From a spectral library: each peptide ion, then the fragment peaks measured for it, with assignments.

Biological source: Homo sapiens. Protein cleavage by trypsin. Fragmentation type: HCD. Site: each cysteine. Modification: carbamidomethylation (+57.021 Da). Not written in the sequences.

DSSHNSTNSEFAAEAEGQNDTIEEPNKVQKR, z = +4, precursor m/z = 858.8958
```text
1348.551; 8 (b13+)
1277.495; 21 (b12+)
1206.463; 17 (b11+)
1188.562; 6
1188.077; 14
1127.612; 15 (y9+)
1114.055; 29 (y20++)
1078.532; 47 (y19++)
1070.518; 6
1061.020; 5
1059.398; 69 (b10+)
1043.015; 67 (y18++)
1041.380; 15 (b10-H2O+)
1034.505; 19 (y18-NH3++)
1034.001; 11 (y18-H2O++)
999.582; 6
998.566; 13 (y8+)
978.496; 83 (y17++)
970.477; 6
942.974; 60 (y16++)
934.465; 20 (y16-NH3++)
933.964; 12 (y16-H2O++)
930.349; 13 (b9+)
912.337; 11 (b9-H2O+)
878.451; 79 (y15++)
870.523; 15
869.541; 29 (y7+)
850.323; 26
849.832; 28
843.318; 16 (b8+)
826.928; 9
786.419; 20
785.909; 15 (y13++)
739.296; 10 (b14++)
730.782; 10 (b14-NH3++)
729.282; 6 (b7+)
674.773; 17 (b13++)
671.377; 10 (y11++)
666.264; 15 (b13-NH3++)
665.762; 6 (b13-H2O++)
639.255; 35 (b12++)
630.746; 17 (b12-NH3++)
630.252; 16 (b12-H2O++)
622.241; 10
621.741; 6
603.737; 27 (b11++)
595.224; 13 (b11-NH3++)
594.733; 6 (b11-H2O++)
530.204; 15 (b10++)
521.692; 12 (b10-NH3++)
521.198; 25 (b10-H2O++)
512.686; 6
512.195; 9
465.681; 5 (b9++)
456.675; 5 (b9-H2O++)
431.272; 6 (y3+)
272.124; 14 (int. AAE)
219.113; 14 (int. FA)
217.081; 6 (int. SE)
201.087; 26 (int. AE)
175.119; 22 (y1+)
143.082; 6 (int. AA)
120.081; 100 (immonium F)
102.055; 13 (immonium E)
```
Conf.: near certain

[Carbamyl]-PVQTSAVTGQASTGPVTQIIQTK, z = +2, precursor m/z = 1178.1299
```text
1955.046; 14
1767.920; 13
1728.974; 26
1629.876; 38 (y16+)
1611.883; 26 (y16-H2O+)
1528.835; 13 (y15+)
1395.377; 18
1343.755; 17 (y13+)
1310.992; 14
1292.793; 12
1272.716; 17 (y12+)
1254.681; 18
1154.863; 12
1084.636; 25 (y10+)
1066.625; 18 (y10-H2O+)
1063.078; 12
1027.617; 19 (y9+)
1017.510; 12
1002.283; 12
855.463; 14
831.493; 30 (y7+)
774.394; 15
766.408; 13
730.444; 20 (y6+)
667.468; 12
665.987; 14
661.316; 27
627.311; 20 (b6+)
609.299; 100 (b6-H2O+)
584.304; 22
538.262; 60 (b5-H2O+)
520.254; 43
489.305; 28 (y4+)
469.275; 19
469.242; 73 (b4+)
451.230; 31 (b4-H2O+)
426.883; 14
421.247; 19
409.907; 12
386.205; 20 (int. VTGQ)
376.219; 24 (y3+)
370.208; 18
368.192; 39 (b3+)
362.049; 12
359.192; 14 (y3-NH3+)
356.193; 47
355.233; 14 (int. QII)
353.182; 17
352.161; 12
343.161; 18 (int. STGP)
339.166; 12
325.187; 16
317.859; 13
274.583; 14
257.160; 12
248.160; 33 (y2+)
242.150; 26 (int. QI)
240.134; 70 (b2+)
228.134; 34 (int. VQ)
215.139; 12
212.139; 26 (a2+)
175.118; 12
141.066; 21 (b1+)
129.102; 20 (y1-H2O+)
```
Conf.: near certain

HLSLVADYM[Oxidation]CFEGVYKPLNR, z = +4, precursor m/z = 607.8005
```text
1075.591; 14 (y9+)
1015.584; 19
989.499; 10
988.508; 20
953.542; 15
946.545; 24 (y8+)
875.428; 16
826.913; 11
813.456; 30
790.454; 30 (y6+)
762.336; 20
755.456; 11
740.365; 10
736.398; 26 (b7+)
730.442; 10
691.845; 11 (y11++)
668.332; 10
647.311; 36
642.366; 13
627.395; 16 (y5+)
611.350; 14
590.397; 11
550.335; 28 (b5+)
544.382; 10
539.318; 29
499.298; 69 (y4+)
484.250; 19
451.266; 18 (b4+)
442.266; 12
433.254; 9 (b4-H2O+)
407.230; 11
338.181; 11 (b3+)
332.191; 13
286.139; 15 (int. VAD)
280.108; 16
272.170; 10
258.144; 14
251.149; 42 (b2+)
240.134; 10
233.164; 15
230.081; 10
229.117; 15
227.174; 36
225.042; 12
223.155; 21 (a2+)
215.138; 10
201.123; 51 (int. LS)
199.180; 47
187.071; 13 (int. AD)
185.164; 10
183.149; 12
183.112; 30 (int. LS-H2O)
175.118; 41 (y1+)
173.128; 25 (int. LS-CO)
157.133; 12
147.112; 24
136.075; 99 (immonium Y)
133.043; 12 (immonium C(cam))
130.086; 18
129.102; 80
120.081; 100 (immonium F)
110.071; 69 (immonium H)
102.055; 16 (immonium E)
101.071; 13
```
Conf.: near certain

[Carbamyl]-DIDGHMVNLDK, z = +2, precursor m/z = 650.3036
```text
1028.482; 47 (y9+)
995.464; 9
925.382; 35 (b8+)
913.454; 32 (y8+)
908.358; 11 (b8-NH3+)
882.376; 33
856.431; 20 (y7+)
811.339; 23 (b7+)
809.352; 12
768.337; 17
767.351; 28
719.375; 70 (y6+)
712.271; 41 (b6+)
695.245; 13
669.266; 17
654.266; 29
653.305; 11
652.321; 12
646.353; 13
628.798; 13
588.334; 47 (y5+)
581.231; 68 (b5+)
571.284; 10 (y10++)
564.202; 19
553.235; 30 (a5+)
540.222; 32
539.239; 14
538.225; 24
514.744; 25 (y9++)
510.231; 22
489.266; 49 (y4+)
472.240; 12 (y4-NH3+)
469.192; 9
457.231; 24 (y8++)
441.154; 37 (int. DGHM)
428.720; 25 (y7++)
425.197; 14 (int. GHMV)
423.198; 9 (int. IDGH)
375.223; 29 (y3+)
345.159; 21 (int. MVN)
344.144; 9
326.128; 22 (int. GHM)
312.155; 24
310.114; 41 (int. DGH)
282.119; 9
272.124; 18 (b2+)
269.106; 12 (int. HM)
262.139; 100 (y2+)
259.092; 10
244.129; 21 (a2+)
229.118; 32 (int. ID)
228.134; 13 (int. NL)
227.102; 15
226.118; 21
209.092; 9
201.123; 71 (int. ID-CO)
195.087; 26 (int. GH)
183.113; 11
167.093; 17 (int. GH-CO)
159.040; 22 (b1+)
147.113; 76 (y1+)
131.045; 15 (a1+)
130.086; 54 (y1-NH3+)
129.102; 62 (y1-H2O+)
```
Conf.: near certain